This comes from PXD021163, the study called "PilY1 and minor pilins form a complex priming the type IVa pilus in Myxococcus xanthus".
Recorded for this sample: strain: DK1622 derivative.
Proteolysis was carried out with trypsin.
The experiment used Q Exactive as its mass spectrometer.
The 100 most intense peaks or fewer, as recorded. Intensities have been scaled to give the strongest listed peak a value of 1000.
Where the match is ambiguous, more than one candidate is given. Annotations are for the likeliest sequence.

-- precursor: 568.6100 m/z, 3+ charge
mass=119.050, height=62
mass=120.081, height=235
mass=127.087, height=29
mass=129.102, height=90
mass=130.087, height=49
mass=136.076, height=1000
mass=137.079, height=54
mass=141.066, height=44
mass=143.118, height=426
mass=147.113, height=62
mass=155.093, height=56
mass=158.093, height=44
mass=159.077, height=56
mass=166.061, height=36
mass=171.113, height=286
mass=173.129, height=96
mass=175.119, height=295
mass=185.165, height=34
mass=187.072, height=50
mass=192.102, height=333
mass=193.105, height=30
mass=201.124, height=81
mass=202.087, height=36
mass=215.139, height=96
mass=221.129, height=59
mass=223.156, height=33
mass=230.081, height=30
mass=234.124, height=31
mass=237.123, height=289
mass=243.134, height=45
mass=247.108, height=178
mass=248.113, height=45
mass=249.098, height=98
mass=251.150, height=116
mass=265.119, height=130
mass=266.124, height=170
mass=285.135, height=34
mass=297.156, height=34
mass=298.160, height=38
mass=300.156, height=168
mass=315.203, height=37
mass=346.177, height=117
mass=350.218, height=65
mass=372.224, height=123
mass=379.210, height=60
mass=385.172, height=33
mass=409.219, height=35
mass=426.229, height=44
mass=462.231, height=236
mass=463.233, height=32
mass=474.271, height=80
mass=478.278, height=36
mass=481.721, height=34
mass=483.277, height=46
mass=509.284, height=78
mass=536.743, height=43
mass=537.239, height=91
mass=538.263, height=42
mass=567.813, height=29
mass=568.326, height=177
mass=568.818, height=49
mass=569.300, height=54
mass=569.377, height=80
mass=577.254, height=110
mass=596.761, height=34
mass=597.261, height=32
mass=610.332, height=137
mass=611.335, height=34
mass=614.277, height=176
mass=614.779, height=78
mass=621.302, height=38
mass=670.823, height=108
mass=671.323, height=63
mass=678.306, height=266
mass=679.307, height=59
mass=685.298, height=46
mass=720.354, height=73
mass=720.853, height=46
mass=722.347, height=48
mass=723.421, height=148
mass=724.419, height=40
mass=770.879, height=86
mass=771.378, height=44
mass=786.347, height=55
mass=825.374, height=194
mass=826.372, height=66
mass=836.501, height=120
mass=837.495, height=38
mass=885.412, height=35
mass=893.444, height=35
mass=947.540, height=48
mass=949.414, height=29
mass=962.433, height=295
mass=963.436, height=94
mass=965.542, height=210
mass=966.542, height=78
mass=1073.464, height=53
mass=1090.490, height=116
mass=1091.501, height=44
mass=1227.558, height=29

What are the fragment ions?
175.119 y1; 462.231 y4; 577.254 y5; 678.306 y6; 825.374 y7; 962.433 y8; 481.721 y8++; 1090.490 y9; 1227.558 y10; 614.277 y10++; 670.823 y11++; 720.354 y12++; 770.879 y13++; 265.119 b2; 158.093 y1-NH3; 1073.464 y9-NH3; 536.743 y9-H2O++; 537.239 y9-NH3++; 247.108 b2-H2O; 346.177 b3-H2O; 237.123 a2; 159.077 int AD-CO; 173.129 int TV-CO; 187.072 int AD; 201.124 int TV; 223.156 int LH-CO; 251.150 int LH; 266.124 int HQ; 285.135 int HF; 350.218 int VLH; 379.210 int LHQ; 478.278 int VLHQ; 120.081 imm. F; 136.076 imm. Y; 137.079 imm. Y 13C; 248.113 b2-H2O 13C; 463.233 y4 13C; 614.779 y10++ 13C; 671.323 y11++ 13C; 679.307 y6 13C; 720.853 y12++ 13C; 771.378 y13++ 13C; 826.372 y7 13C; 963.436 y8 13C; 1091.501 y9 13C

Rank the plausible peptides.
YTVLHQHFTDTADR
Probability correct: 99%
Apparently also in the isolation window: AVELLTHGPAK/2 at m/z 568.33, with 147.113 y1; 171.113 b2; 300.156 b3; 315.203 y3; 372.224 y4; 509.284 y5; 610.332 y6; 836.501 y8; 965.542 y9